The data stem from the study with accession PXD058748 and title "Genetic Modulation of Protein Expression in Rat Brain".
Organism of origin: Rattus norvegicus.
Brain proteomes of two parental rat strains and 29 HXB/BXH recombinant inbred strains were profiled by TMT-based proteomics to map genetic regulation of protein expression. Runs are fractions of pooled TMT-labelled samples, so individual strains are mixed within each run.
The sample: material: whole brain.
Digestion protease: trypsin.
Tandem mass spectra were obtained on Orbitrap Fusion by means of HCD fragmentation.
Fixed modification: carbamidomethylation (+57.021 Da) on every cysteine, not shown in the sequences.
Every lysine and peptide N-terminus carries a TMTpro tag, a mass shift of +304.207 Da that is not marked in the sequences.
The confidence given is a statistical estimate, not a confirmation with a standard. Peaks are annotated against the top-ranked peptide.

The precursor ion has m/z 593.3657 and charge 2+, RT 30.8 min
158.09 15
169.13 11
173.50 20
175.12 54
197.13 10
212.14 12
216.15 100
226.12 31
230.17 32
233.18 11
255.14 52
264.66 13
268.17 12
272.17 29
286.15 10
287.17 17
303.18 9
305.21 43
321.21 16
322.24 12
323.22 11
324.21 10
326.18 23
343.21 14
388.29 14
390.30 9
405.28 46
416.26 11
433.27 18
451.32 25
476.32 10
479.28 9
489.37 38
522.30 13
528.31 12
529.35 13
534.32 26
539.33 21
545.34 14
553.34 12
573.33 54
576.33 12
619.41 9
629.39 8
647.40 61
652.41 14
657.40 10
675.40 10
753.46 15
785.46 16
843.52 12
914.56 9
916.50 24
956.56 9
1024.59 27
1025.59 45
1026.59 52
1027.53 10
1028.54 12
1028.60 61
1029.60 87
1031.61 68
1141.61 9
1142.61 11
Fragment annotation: 158.09 y1-NH3 | 175.12 y1 | 255.14 y2-NH3 | 268.17 PVA internal | 272.17 y2 | 305.21 cleaved tag | 326.18 y3-NH3 | 343.21 y3 | 405.28 a1 | 433.27 b1 | 522.30 y5-NH3 | 534.32 b2 | 539.33 y5 | 619.41 a3 | 629.39 b3-H2O | 647.40 b3 | 652.41 y6 | 753.46 y7 | 843.52 b5 | 914.56 b6
Peptide candidates:
1. QTLPVAPR, probability 99%
Modified residues: only the fixed ones
Formula: C47[13C]7H93N13[15N]2O14
Calculated monoisotopic mass: 1184.7202 Da
Mass error: -2.8 ppm
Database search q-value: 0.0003
Order not shown by the fragments: P4-V5